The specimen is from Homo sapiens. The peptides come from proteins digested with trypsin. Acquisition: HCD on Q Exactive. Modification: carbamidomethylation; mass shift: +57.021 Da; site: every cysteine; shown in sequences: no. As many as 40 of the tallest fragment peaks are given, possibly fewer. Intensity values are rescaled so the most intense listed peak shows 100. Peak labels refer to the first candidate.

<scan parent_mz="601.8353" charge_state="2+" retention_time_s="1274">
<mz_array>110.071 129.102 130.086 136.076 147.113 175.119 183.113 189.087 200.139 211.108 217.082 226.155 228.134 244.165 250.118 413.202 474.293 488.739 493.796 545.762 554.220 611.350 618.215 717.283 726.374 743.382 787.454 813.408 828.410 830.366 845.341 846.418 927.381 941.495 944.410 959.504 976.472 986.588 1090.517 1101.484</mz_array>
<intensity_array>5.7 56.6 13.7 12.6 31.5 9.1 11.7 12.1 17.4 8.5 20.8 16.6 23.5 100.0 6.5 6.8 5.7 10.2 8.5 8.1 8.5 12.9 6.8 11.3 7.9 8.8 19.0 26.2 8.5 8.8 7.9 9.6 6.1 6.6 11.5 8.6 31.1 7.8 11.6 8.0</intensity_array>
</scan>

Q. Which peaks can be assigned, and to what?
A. y1 +K at 147.113; y2 +P at 244.165; y7 at 787.454; y9 +AK at 986.588; y9^2 at 493.796; b2 +SE at 217.082; b8 at 846.418; b9 +I at 959.504; y1-18 at 129.102; y1-17 at 130.086; y2-18 at 226.155; b8-18 at 828.410; b9-18 at 941.495; a2 at 189.087; internal AK at 200.139

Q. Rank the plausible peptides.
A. SEAKTELSIPK
Confidence: 99%
Runners-up: n/a
Looks chimeric with: LNYSDHDVIK/2 at m/z 602.30, with b2 at 228.134; y4 at 474.293; y5 at 611.350; y6 at 726.374; y7 at 813.408; b7 at 845.341; b8 at 944.410; y8 at 976.472; y9 at 1090.517